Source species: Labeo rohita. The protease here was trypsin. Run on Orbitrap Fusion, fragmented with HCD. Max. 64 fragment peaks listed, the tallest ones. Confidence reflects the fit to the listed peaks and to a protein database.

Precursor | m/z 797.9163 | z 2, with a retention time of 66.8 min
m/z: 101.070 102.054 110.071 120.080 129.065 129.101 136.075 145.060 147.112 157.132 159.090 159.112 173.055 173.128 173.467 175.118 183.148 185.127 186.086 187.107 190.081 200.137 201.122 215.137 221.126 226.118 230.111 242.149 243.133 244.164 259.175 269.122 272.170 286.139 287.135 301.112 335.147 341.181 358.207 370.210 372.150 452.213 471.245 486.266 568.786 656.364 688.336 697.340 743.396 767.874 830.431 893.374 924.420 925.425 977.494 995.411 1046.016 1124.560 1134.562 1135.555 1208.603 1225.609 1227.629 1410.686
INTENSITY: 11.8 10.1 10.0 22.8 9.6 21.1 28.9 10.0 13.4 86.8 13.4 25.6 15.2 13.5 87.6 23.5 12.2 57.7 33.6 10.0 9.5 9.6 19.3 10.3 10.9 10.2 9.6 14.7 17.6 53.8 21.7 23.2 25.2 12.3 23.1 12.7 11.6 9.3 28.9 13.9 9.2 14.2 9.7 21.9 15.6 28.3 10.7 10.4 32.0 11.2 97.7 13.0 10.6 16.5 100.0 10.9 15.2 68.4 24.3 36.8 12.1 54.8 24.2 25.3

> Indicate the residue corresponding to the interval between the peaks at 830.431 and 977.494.
Gap: 147.063 | Match: phenylalanine (F) | Residue mass: 147.068

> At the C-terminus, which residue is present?
K, that is, lysine.

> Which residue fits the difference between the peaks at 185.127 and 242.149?
The observed gap, 57.022, agrees with the residue mass of glycine (G), 57.021.

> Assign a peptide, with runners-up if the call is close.
AIGQTFFSSGLQNPK
Est. probability: 0.99

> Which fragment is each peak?
147.112 is y1; 244.164 is y2; 358.207 is y3; 486.266 is y4; 656.364 is y6; 743.396 is y7; 830.431 is y8; 977.494 is y9; 1124.560 is y10; 1225.609 is y11; 1410.686 is y13; 185.127 is b2; 242.149 is b3; 370.210 is b4; 471.245 is b5; 129.101 is y1-H2O; 341.181 is y3-NH3; 1208.603 is y11-NH3; 697.340 is y13-NH3++; 157.132 is a2; 145.060 is internal SG; 186.086 is internal GQ; 230.111 is internal QT; 269.122 is internal GQT-H2O; 287.135 is internal GQT; 101.070 is Q immonium; 120.080 is F immonium

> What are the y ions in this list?
y1, y2, y3, y4, y6, y7, y8, y9, y10, y11 and y13.

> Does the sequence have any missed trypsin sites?
No missed sites.